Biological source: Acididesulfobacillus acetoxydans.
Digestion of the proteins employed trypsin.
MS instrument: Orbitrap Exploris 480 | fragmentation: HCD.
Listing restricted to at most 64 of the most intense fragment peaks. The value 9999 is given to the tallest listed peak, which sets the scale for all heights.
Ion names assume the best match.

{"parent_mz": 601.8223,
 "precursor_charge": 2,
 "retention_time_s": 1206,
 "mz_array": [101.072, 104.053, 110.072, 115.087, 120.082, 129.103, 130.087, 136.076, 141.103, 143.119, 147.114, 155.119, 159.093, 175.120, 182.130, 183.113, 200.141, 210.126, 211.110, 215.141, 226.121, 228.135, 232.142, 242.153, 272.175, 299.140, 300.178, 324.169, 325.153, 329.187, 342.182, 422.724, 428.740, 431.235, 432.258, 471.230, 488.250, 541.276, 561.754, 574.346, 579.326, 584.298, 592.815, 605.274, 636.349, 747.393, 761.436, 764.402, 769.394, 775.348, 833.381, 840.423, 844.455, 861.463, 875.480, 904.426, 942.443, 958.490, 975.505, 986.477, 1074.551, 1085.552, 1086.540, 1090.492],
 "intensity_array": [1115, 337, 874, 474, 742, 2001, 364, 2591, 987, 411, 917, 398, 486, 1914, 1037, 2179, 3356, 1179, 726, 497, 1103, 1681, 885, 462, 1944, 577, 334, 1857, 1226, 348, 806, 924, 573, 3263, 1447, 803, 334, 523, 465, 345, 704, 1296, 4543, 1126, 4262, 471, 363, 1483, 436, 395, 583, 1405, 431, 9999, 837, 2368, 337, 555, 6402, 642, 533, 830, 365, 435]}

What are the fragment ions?
175.120,y1 +R
232.142,y2 +G
432.258,y4 +SL
579.326,y5 +F
636.349,y6 +G
764.402,y7 +Q
861.463,y8 +P
431.235,y8++
975.505,y9 +N
228.135,b2 +QV
342.182,b3 +N
422.724,y8-NH3++
210.126,b2-H2O
211.110,b2-NH3
324.169,b3-H2O
325.153,b3-NH3
101.072,a1
200.141,a2
592.815,p-H2O++
226.121,internal PQ
120.082,imm F

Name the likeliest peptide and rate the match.
1) QVNPQGFSLGR: 0.99

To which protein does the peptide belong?
HTH-type transcriptional regulator CysL (DEACI_1740, A0A8S0Y3Z1), residues 289 to 299.

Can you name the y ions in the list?
y1, y2, y4, y5, y6, y7, y8 and y9.

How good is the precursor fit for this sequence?
Referenced to the computed m/z of 601.8175, the error is +8.0 ppm.

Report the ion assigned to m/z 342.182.
It is b3 at m/z 342.182: the first 3 residues (QVN), charge 1+.